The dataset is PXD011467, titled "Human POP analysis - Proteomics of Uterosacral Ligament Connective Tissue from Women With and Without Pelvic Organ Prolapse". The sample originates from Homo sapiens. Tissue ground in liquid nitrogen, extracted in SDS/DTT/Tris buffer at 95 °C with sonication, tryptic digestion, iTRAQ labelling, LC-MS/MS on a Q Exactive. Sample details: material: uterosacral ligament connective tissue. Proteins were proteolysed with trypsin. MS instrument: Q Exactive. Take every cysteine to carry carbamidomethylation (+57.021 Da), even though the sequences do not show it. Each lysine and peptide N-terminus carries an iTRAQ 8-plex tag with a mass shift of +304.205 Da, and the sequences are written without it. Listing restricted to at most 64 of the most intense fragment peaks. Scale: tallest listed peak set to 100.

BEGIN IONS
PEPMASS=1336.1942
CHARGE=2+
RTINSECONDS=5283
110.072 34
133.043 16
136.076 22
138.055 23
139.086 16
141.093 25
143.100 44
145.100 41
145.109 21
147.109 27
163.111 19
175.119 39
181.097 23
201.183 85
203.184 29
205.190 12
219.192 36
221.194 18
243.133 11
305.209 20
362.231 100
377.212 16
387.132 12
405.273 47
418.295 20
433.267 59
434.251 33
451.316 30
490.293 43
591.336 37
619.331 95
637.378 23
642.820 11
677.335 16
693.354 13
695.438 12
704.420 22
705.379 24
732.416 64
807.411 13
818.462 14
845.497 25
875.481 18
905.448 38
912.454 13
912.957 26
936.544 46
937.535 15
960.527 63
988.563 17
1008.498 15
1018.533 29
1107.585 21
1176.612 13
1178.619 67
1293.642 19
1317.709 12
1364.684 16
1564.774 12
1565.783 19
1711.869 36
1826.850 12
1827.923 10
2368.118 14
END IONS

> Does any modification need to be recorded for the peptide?
No, there is none to report.

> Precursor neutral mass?
Mass (neutral) 2670.374 Da, computed as (m/z − 1.00728) × 2.

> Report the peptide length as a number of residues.
22 residues long.

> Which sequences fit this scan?
GAGELLDFSLADAVNQEFLTTR (confident, 99%)

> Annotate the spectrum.
175.12: y1 +R, 377.21: y3 +TT, 637.38: y5 +FL, 1008.50: y8 +NQE, 1178.62: y10 +AV, 1293.64: y11 +D, 1364.68: y12 +A, 1564.77: y14 +SL, 1711.87: y15 +F, 362.23: b1 +G, 433.27: b2 +A, 490.29: b3 +G, 619.33: b4 +E, 732.42: b5 +L, 845.50: b6 +L, 960.53: b7 +D, 1107.59: b8 +F, 905.45: y16-17^2, 1018.53: y18-17^2, 1176.61: b9-18, 405.27: a2, 591.34: a4, 704.42: a5, 243.13: internal-EL, 305.21: whole tag, 1565.78: y14 13C